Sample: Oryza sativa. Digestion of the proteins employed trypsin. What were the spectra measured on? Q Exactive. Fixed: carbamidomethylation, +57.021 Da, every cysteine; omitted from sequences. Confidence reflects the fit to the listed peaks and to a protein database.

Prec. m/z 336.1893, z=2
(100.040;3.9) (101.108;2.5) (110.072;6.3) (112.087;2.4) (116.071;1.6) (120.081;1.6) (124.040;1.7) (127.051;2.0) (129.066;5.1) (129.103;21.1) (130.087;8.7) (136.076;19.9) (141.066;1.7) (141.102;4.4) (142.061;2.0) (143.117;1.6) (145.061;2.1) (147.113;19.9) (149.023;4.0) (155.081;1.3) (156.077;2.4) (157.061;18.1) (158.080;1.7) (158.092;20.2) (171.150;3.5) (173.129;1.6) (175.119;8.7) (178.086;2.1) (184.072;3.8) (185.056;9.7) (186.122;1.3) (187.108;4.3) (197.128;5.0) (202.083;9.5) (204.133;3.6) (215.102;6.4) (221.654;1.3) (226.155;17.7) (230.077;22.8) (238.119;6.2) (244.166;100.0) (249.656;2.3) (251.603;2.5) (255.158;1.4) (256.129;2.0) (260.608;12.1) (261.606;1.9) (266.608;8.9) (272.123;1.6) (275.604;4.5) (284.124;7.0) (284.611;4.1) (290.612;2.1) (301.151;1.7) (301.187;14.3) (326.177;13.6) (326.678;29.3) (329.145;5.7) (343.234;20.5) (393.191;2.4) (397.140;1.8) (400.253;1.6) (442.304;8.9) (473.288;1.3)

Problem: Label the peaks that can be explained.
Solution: y1 +K 147.113; y2 +P 244.166; y3 +V 343.234; y4 +G 400.253; b2 +VD 215.102; b3 +G 272.123; b4 +G 329.145; y1-18 129.103; y1-17 130.087; y2-18 226.155; a2 187.108; a4 301.151; int(DGG) 230.077; Imm-K 101.108

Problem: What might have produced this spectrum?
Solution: VDGGVPK 0.95